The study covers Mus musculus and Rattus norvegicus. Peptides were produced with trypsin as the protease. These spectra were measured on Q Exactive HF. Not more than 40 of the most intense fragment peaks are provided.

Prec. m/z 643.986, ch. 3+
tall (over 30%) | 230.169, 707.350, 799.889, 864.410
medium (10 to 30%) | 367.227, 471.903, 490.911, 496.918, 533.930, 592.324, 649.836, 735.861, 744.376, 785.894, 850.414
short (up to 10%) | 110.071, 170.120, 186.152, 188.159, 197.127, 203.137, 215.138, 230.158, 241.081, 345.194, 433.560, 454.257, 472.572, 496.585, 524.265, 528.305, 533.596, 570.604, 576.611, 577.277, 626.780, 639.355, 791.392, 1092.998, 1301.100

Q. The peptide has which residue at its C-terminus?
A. A, alanine.

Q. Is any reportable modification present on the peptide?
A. Yes, report a TMT 6/10/11-plex tag on the N-terminus and a TMT 6/10/11-plex tag on K5.

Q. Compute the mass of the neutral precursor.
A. Neutral mass = 3 × (m/z − 1.00728) = 1928.936 Da.

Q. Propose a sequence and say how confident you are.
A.
#1 [TMT6plex]-HSENK[TMT6plex]EDDGQEIA (confident)

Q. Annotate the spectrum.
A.
203.137: y2
367.227: b1
454.257: b2
592.324: b6^2+
649.836: b7^2+
707.350: b8^2+
735.861: b9^2+
799.889: b10^2+
864.410: b11^2+
110.071: imm. H
230.169: whole tag

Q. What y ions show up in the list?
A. y2.

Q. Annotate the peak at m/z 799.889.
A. Assignment for m/z 799.889: b10^2+, i.e. the first 10 residues (HSENKEDDGQ), charge 2+.